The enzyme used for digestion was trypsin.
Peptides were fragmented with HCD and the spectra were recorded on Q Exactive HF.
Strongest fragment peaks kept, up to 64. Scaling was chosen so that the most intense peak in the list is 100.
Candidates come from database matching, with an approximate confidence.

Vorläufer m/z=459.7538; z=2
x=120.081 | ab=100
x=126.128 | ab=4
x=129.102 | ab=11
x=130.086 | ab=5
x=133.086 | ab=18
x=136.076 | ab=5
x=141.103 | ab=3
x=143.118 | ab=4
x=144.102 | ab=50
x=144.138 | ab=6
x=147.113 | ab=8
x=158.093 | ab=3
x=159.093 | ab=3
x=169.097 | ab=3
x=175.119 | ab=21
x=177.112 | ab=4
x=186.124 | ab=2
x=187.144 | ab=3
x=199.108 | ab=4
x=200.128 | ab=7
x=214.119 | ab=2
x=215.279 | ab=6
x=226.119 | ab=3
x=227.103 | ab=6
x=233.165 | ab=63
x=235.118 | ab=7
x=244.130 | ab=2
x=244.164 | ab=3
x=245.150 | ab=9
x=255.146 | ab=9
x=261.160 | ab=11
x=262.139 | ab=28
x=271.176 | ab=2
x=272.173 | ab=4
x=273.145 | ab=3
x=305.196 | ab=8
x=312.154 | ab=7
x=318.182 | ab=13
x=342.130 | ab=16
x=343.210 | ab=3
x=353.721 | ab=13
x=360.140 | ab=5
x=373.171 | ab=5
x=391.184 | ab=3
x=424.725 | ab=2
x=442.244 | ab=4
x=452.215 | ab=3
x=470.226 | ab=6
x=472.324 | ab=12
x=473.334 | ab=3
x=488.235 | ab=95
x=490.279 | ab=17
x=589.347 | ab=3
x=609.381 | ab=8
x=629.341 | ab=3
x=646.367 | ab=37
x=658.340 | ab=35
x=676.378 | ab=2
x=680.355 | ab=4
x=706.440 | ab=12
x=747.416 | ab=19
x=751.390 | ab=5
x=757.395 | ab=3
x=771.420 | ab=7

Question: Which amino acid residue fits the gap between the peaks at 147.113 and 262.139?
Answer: The gap amounts to 115.026; the matching residue is aspartate (D) at residue mass 115.027.

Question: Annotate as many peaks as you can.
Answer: 147.113 [y1]; 262.139 [y2]; 391.184 [y3]; 488.235 [y4]; 658.340 [y6]; 771.420 [y7]; 261.160 [b2]; 318.182 [b3]; 129.102 [y1-H2O]; 130.086 [y1-NH3]; 244.130 [y2-H2O]; 373.171 [y3-H2O]; 470.226 [y4-H2O]; 233.165 [a2]; 199.108 [PE-CO internal]; 227.103 [PE internal]; 342.130 [PED internal]; 120.081 [imm. F]

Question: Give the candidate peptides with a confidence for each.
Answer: FLGIPEDK [90%]

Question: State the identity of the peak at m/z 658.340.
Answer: The ion at m/z 658.340 is y6, corresponding to the last 6 residues (GIPEDK), charge 1+.

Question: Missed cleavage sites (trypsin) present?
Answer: No.

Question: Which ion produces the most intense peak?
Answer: The peak at m/z 120.081 is the ion imm. F, which here means the immonium ion of phenylalanine.

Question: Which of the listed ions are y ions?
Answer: y1, y2, y3, y4, y6 and y7.